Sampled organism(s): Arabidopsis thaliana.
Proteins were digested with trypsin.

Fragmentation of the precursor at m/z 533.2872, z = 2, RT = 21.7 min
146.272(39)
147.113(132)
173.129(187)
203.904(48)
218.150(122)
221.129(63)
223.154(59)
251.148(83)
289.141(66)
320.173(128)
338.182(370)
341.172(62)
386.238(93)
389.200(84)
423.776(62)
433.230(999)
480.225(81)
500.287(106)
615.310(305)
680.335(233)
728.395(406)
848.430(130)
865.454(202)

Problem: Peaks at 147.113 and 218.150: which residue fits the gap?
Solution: The gap comes to 71.037. The residue that fits is alanine (A), residue mass 71.037.

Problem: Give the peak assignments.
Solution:
y1+ +K 147.113
y2+ +A 218.150
y4+ +PA 386.238
y5+ +N 500.287
y6+ +D 615.310
y7+ +I 728.395
y8+ +H 865.454
y8++ 433.230
b3+ +SLH 338.182
b6+ +IDN 680.335
b7++ +P 389.200
b8+ +A 848.430
b3-H2O+ 320.173
a2+ 173.129
LH-CO internal 223.154
LH internal 251.148

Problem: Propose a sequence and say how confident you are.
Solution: SLHIDNPAAK - 0.99

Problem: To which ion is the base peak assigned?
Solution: The ion at m/z 433.230 is y8++, corresponding to the last 8 residues (HIDNPAAK), charge 2+.

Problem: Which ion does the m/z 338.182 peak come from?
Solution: Ion b3+ is the peak at m/z 338.182: the first 3 residues (SLH), charge 1+.